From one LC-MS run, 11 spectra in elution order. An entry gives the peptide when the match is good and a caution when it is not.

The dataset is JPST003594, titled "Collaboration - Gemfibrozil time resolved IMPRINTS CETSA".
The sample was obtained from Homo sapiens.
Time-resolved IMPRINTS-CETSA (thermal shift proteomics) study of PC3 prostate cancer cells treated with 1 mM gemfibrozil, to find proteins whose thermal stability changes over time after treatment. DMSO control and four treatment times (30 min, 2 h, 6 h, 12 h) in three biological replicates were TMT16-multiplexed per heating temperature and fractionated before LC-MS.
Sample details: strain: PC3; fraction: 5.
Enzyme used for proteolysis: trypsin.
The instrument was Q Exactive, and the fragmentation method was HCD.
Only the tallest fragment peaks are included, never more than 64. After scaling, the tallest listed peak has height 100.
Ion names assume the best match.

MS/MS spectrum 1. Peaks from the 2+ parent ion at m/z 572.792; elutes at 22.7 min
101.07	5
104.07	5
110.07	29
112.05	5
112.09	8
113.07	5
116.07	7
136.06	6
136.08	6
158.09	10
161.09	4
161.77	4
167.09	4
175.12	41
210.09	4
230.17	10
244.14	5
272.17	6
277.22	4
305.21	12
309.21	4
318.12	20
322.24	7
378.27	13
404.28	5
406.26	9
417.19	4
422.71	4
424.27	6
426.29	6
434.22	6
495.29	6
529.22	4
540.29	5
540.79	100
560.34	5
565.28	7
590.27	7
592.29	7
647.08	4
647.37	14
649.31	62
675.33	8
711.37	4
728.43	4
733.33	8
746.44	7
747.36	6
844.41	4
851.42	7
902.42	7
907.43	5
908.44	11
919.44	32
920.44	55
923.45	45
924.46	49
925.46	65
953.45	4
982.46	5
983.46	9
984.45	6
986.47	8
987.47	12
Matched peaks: y1 175.12 | y3 434.22 | y5 592.29 | b1 406.26 | b4 711.37 | y1-NH3 158.09 | y2-NH3 318.12 | y3-NH3 417.19 | y6-CH4SO 675.33 | b3-CH4SO 560.34 | b4-CH4SO 647.37 | b5-CH4SO 746.44 | a1 378.27 | precursor-CH4SO(2+) 540.79 | R-NH3 immonium 112.09 | tag ion 305.21
Top hit: (tmtpro)-TM(ox)ASVC(cam)R, 0.45

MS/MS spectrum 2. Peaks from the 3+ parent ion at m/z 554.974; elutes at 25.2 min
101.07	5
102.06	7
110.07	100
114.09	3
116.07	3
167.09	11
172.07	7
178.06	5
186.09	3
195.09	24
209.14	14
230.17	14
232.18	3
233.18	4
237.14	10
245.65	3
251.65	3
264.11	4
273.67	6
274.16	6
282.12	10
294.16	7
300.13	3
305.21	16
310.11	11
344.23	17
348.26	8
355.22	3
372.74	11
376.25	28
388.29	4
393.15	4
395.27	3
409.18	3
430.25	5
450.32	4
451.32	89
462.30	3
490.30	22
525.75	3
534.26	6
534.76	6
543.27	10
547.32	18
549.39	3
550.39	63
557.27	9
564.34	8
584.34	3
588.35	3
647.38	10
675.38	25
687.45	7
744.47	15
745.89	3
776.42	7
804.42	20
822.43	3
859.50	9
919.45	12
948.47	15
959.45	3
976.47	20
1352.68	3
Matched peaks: y1 451.32 | y2 550.39 | y3 687.45 | y3(2+) 344.23 | y4 744.47 | y4(2+) 372.74 | y5 859.50 | y5(2+) 430.25 | b1 376.25 | b2 490.30 | b3 547.32 | b4 675.38 | b5 804.42 | b6 919.45 | b7 976.47 | b8(2+) 557.27 | b7-NH3 959.45 | a1 348.26 | a2 462.30 | a4 647.38 | a5 776.42 | a7 948.47 | internal GH-CO 167.09 | internal NG 172.07 | internal GQ 186.09 | internal GH 195.09 | internal HV-CO 209.14 | internal HV 237.14 | internal GHV 294.16 | internal NGQ 300.13 | internal N(deam)GH 310.11 | internal N(deam)GHV 409.18 | Q immonium 101.07 | E immonium 102.06 | H immonium 110.07 | tag ion 305.21
Top hit: (tmtpro)-ANGQEN(deam)GHVK(tmtpro), 0.99
Order taken from the database: none

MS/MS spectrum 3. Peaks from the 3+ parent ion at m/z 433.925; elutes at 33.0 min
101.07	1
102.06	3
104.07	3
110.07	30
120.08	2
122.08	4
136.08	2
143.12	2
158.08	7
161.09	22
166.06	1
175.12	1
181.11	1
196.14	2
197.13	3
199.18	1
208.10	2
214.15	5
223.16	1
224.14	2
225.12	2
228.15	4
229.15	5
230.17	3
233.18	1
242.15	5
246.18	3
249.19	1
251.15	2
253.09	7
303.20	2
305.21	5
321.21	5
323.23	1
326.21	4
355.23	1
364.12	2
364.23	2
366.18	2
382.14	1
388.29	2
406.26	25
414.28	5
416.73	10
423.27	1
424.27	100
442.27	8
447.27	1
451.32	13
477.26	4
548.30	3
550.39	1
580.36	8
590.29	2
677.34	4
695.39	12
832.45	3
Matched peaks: y1 451.32 | y2 580.36 | y3 695.39 | y4 832.45 | y4(2+) 416.73 | b2 242.15 | b3 355.23 | b2-H2O 224.14 | b2-NH3 225.12 | a2 214.15 | internal HDE-H2O 364.12 | internal LIH 364.23 | internal IHD 366.18 | internal HDE 382.14 | Q immonium 101.07 | E immonium 102.06 | H immonium 110.07 | tag ion 305.21
Top hit: IQLIHDEK(tmtpro), 0.99
Order taken from the database: I1-Q2

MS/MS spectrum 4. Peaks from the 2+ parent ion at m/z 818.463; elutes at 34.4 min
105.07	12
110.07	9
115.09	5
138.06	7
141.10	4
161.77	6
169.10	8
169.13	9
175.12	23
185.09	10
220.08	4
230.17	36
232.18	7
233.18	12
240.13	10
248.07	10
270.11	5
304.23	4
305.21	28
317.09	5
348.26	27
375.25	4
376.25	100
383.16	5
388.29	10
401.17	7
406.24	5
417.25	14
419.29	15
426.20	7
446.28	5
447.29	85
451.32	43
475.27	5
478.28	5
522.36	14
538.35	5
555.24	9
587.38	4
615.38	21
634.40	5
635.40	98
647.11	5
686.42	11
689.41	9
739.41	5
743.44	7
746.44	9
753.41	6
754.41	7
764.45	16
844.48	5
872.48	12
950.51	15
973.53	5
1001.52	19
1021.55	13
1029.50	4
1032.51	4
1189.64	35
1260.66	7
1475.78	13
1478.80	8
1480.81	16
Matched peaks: y1 451.32 | y2 538.35 | y3 635.40 | y4 764.45 | y6 950.51 | y7 1021.55 | y9 1189.64 | y10 1260.66 | b1 376.25 | b2 447.29 | b4 615.38 | b5 686.42 | b6 743.44 | b7 872.48 | b8 1001.52 | y4-H2O 746.44 | a1 348.26 | a2 419.29 | a4 587.38 | a7 844.48 | a8 973.53 | internal AP-CO 141.10 | internal AP 169.10 | internal PS 185.09 | internal APA 240.13 | internal PAAGE 426.20 | internal PAAGEE 555.24 | tag ion 305.21
Top hit: (tmtpro)-AAPAAGEEPSK(tmtpro), 0.99
Order taken from the database: P3-A4

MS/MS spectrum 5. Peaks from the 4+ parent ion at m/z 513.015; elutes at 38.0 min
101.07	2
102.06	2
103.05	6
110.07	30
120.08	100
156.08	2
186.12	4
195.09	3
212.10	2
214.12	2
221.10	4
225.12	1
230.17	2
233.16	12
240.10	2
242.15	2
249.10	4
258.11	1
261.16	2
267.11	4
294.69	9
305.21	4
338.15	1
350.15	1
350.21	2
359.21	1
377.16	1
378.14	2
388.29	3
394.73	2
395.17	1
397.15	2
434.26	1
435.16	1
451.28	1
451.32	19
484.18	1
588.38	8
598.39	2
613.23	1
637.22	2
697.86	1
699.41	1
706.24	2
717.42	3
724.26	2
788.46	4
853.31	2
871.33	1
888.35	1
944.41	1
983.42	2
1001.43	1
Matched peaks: y1 451.32 | y2 588.38 | y2(2+) 294.69 | y3 717.42 | y3(2+) 359.21 | y4 788.46 | y4(2+) 394.73 | y5(2+) 451.28 | y6(3+) 350.21 | y10(2+) 697.86 | b2 261.16 | b9 1001.43 | y3-H2O 699.41 | b9-H2O 983.42 | a2 233.16 | internal HG 195.09 | internal QE-H2O 240.10 | internal LQ 242.15 | internal EH-H2O 249.10 | internal QE 258.11 | internal EH 267.11 | internal AEH 338.15 | internal QEH-H2O 377.16 | internal QEH 395.17 | internal HGSD 397.15 | Q immonium 101.07 | E immonium 102.06 | H immonium 110.07 | F immonium 120.08 | tag ion 305.21
Top hit: FLQEHGSDSFLAEHK(tmtpro), 0.99
Order taken from the database: F1-L2, Q3-H5, G6-S9

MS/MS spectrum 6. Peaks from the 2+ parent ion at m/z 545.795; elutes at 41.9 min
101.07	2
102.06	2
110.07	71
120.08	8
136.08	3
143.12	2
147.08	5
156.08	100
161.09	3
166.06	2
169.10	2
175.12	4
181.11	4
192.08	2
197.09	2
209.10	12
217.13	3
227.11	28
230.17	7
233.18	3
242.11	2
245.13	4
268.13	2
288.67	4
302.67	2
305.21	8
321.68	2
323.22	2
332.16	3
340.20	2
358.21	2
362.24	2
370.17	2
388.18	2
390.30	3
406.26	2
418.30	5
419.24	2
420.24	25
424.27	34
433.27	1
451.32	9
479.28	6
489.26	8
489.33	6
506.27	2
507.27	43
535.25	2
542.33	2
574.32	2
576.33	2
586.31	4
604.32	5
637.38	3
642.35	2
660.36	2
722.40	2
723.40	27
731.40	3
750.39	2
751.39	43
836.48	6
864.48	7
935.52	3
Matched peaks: y1 156.08 | y2 227.11 | y3 340.20 | b1 420.24 | b2 507.27 | b3 604.32 | b4 751.39 | b5 864.48 | b6 935.52 | y2-H2O 209.10 | b2-H2O 489.26 | b3-H2O 586.31 | a2 479.28 | a3 576.33 | a4 723.40 | a5 836.48 | internal PF-CO 217.13 | internal PF 245.13 | internal SPF 332.16 | internal PFI 358.21 | H immonium 110.07 | F immonium 120.08 | tag ion 305.21
Top hit: (tmtpro)-DSPFIAH, 0.99
Order taken from the database: none

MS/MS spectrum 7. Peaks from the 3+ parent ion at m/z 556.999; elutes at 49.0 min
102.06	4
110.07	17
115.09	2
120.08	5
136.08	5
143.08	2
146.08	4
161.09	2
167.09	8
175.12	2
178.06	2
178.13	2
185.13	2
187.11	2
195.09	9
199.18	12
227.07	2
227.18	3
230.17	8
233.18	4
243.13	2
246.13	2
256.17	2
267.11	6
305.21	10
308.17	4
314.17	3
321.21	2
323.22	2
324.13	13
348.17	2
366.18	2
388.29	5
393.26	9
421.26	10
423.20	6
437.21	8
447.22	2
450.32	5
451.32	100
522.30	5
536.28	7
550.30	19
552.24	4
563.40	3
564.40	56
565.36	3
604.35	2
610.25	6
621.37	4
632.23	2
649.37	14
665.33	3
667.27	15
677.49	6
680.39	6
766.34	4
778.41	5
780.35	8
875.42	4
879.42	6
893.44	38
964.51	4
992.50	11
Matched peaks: y1 451.32 | y2 564.40 | y3 677.49 | b2 227.18 | b4 421.26 | b5 550.30 | b6 649.37 | b7 778.41 | b8 893.44 | b8(2+) 447.22 | b9 992.50 | b8-H2O 875.42 | a2 199.18 | a4 393.26 | a5 522.30 | a6 621.37 | a9 964.51 | internal GH-CO 167.09 | internal GH 195.09 | internal HE 267.11 | internal LGH 308.17 | internal GHE 324.13 | internal HEV-H2O 348.17 | internal HEV 366.18 | internal GHEV 423.20 | internal LGHE 437.21 | E immonium 102.06 | H immonium 110.07 | tag ion 305.21
Top hit: LLGHEVEDVIIK(tmtpro), 0.99
Order taken from the database: G3-H4

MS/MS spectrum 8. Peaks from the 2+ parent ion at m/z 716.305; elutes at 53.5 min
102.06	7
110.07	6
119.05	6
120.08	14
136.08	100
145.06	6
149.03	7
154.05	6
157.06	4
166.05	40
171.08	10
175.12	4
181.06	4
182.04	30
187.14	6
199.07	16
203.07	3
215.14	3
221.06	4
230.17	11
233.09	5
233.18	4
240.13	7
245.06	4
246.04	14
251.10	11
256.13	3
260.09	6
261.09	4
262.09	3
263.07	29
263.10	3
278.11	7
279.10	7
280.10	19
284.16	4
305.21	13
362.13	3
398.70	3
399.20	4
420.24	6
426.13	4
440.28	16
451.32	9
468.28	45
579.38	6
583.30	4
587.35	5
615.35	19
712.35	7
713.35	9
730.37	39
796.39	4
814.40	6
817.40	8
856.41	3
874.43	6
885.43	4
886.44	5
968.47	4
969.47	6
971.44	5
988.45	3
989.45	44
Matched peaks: y1 166.05 | y2 280.10 | b1 468.28 | b2 615.35 | b3 730.37 | b4 817.40 | b5 874.43 | b6 989.45 | y1-CH4SO 102.06 | y2-H2O 262.09 | y2-NH3 263.07 | y3-NH3 426.13 | b5-H2O 856.41 | b6-H2O 971.44 | a1 440.28 | a2 587.35 | internal SG 145.06 | internal DS 203.07 | internal DY-CO 251.10 | internal DSG 260.09 | internal FD 263.10 | internal YN 278.11 | internal DY 279.10 | F immonium 120.08 | Y immonium 136.08 | tag ion 305.21
Top hit: (tmtpro)-YFDSGDYNM(ox), 0.99
Order taken from the database: none

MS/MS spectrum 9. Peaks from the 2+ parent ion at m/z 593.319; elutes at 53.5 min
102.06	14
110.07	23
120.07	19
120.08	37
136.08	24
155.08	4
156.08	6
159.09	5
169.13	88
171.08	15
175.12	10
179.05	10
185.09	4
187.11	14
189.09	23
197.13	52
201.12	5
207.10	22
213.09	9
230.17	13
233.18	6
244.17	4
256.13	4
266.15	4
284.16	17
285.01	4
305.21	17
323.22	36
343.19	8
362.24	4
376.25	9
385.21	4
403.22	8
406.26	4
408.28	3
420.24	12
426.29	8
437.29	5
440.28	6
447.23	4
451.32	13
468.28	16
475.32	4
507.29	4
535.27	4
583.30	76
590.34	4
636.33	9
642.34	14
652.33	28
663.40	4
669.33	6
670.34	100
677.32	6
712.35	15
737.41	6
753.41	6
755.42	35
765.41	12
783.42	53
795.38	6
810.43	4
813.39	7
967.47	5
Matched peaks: y1 120.07 | y2 207.10 | y4 403.22 | b1 468.28 | b2 583.30 | b3 670.34 | b4 783.42 | y1-H2O 102.06 | y2-H2O 189.09 | y4-H2O 385.21 | b3-H2O 652.33 | b4-H2O 765.41 | a1 440.28 | a3 642.34 | a4 755.42 | internal PV-CO 169.13 | internal VS 187.11 | internal PV 197.13 | internal SI 201.12 | internal PVS-H2O 266.15 | internal PVS 284.16 | Y immonium 136.08 | tag ion 305.21
Top hit: (tmtpro)-YDSIPVST, 0.99
Order taken from the database: P5-V6

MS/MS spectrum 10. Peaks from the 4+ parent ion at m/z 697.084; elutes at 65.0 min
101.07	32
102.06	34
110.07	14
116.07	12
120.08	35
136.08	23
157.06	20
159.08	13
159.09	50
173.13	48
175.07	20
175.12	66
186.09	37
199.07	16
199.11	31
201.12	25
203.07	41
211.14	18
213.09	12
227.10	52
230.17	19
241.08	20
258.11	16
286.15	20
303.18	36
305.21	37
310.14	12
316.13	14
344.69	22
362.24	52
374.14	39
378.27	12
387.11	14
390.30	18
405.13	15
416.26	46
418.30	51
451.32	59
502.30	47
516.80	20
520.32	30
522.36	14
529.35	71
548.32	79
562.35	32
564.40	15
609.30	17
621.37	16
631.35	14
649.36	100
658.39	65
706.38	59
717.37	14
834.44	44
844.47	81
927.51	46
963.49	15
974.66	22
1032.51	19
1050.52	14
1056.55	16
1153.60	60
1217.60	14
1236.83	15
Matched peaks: y1 175.12 | y2 303.18 | y3 416.26 | y4 529.35 | y5 658.39 | y6 844.47 | y9 1217.60 | y9(2+) 609.30 | b1 362.24 | b2 548.32 | b3 649.36 | b4 706.38 | b5 834.44 | b6 963.49 | b7 1050.52 | y2-NH3 286.15 | y7-CH4SO 927.51 | y8-CH4SO 1056.55 | y9-CH4SO 1153.60 | b3-H2O 631.35 | b7-H2O 1032.51 | a2 520.32 | a3 621.37 | internal TG 159.08 | internal SL-CO 173.13 | internal SD-CO 175.07 | internal GQ 186.09 | internal PE-CO 199.11 | internal SL 201.12 | internal SD 203.07 | internal DP 213.09 | internal PE 227.10 | internal QE 258.11 | internal WE 316.13 | internal PEM(ox) 374.14 | internal SDSD 405.13 | Q immonium 101.07 | E immonium 102.06 | W immonium 159.09 | tag ion 305.21
Top hit: (tmtpro)-GWTGQESLSDSDPEM(ox)WELLQR at M+1, 0.98
Order taken from the database: L8-D12, P13-M15

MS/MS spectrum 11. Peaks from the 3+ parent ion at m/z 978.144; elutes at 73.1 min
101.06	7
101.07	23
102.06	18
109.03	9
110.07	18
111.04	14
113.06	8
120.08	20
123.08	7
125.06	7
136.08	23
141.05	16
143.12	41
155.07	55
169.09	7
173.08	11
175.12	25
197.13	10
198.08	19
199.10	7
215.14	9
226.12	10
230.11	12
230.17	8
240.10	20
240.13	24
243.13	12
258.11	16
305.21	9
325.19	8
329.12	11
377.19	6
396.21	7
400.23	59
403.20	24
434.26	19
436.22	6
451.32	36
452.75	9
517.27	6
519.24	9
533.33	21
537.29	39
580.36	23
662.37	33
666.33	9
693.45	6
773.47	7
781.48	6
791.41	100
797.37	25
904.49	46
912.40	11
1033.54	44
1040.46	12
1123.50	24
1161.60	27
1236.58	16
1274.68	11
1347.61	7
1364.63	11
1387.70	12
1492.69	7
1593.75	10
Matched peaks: y1 175.12 | y3 400.23 | y4 537.29 | y5 666.33 | y6 797.37 | y7 912.40 | y8 1040.46 | b1 434.26 | b2 533.33 | b3 662.37 | b4 791.41 | b5 904.49 | b6 1033.54 | b7 1161.60 | b8 1274.68 | y9-CH4SO 1123.50 | y10-CH4SO 1236.58 | y11-CH4SO 1364.63 | y13-CH4SO 1593.75 | internal LT-H2O 197.13 | internal LT 215.14 | internal PQ 226.12 | internal TQ 230.11 | internal EQ-H2O 240.10 | internal EL 243.13 | internal EQ 258.11 | Q immonium 101.07 | E immonium 102.06 | H immonium 110.07 | tag ion 305.21
Top hit: (tmtpro)-EVEELEQLTQQLM(ox)QDMEHPQR at M+1, 0.99
Order taken from the database: T9-M13, P19-Q20